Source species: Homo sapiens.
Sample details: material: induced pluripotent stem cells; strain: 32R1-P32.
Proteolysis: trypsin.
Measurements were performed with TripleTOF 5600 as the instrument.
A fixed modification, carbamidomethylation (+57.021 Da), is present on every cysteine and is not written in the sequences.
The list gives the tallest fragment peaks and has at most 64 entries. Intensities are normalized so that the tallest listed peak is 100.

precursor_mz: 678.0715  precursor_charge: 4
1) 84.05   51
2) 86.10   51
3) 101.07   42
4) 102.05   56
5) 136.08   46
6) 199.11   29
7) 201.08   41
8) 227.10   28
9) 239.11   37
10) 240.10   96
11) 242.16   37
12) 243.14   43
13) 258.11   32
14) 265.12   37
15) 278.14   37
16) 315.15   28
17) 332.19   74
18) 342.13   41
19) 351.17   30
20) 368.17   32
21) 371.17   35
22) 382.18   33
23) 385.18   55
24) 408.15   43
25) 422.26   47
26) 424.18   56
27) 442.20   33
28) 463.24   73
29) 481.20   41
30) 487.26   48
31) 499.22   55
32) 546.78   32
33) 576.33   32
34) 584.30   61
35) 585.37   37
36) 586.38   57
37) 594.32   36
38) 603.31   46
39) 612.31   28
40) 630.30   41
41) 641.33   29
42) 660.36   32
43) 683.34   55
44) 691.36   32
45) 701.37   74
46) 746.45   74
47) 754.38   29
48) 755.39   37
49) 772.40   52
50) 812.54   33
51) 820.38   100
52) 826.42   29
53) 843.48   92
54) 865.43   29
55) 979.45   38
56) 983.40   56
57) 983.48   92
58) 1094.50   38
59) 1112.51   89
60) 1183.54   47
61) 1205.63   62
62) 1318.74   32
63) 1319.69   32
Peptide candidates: {"EQTTGLAAELQQQQAEYEDLMGQK": "90%"}
Modifications: none; Elemental formula: C113H181N31O44S; Mass error: -1.1 ppm; Explained intensity: 31%; Bond coverage: 7 of 23; From protein: GRIP1-associated protein 1 (GRIPAP1, Q4V328); Location: 361-384; Stretches of unproven order: E1-Q2, T3-L6, A7-Q14, E16-Y17, E18-L20, G22-K24
Peak assignments: 86.10: Imm-L/I, 102.05: a1, 136.08: Imm-Y, 240.10: b2-H2O, 258.11: b2, 332.19: y3, 342.13: b3-NH3, 463.24: y4, 499.22: b5-H2O, 630.30: b6, 683.34: b7-H2O, 754.38: b8-H2O, 820.38: y7, 1094.50: y9-H2O, 1112.51: y9, 1183.54: y10